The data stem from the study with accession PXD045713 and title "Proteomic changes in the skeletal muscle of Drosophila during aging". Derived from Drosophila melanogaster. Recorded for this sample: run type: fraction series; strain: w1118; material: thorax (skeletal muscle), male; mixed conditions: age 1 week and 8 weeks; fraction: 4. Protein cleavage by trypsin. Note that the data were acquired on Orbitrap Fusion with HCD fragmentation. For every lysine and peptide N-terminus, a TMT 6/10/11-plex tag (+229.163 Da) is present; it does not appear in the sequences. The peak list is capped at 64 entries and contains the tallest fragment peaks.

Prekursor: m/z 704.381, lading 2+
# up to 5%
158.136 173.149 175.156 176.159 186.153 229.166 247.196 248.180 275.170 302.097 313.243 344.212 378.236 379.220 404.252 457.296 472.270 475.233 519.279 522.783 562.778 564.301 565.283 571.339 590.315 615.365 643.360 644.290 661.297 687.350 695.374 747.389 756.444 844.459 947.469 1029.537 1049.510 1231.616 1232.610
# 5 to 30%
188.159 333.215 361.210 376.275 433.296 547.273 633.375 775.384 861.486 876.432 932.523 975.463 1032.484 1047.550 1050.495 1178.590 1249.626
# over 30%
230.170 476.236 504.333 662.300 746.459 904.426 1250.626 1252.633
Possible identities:
1. MDADIEAGK (near certain, 99%)
Modified residues: only the fixed ones
Molecular formula: C54[13C]8H104N12[15N]2O20S
Protein match: Menage a trois, isoform A (metro, A1Z8G0)
Protein positions: 446-454
Residues the ladder does not order: none
Ions assigned: 662.30 [b4], 230.17 [intact tag], 476.24 [b2], 504.33 [y3], 904.43 [b6], 746.46 [y5], 433.30 [y2], 633.38 [y4], 932.52 [y7], 775.38 [b5], 361.21 [b1], 376.28 [y1], 1047.55 [y8], 975.46 [b7], 333.22 [a1], 861.49 [y6], 547.27 [b3], 876.43 [a6], 1032.48 [b8], 695.37 [precursor-H2O^2], 747.39 [a5], 615.37 [y4-H2O], 519.28 [a3], 302.10 [DAD internal], 947.47 [a7], 1029.54 [y8-H2O], 844.46 [y6-NH3], 644.29 [b4-H2O]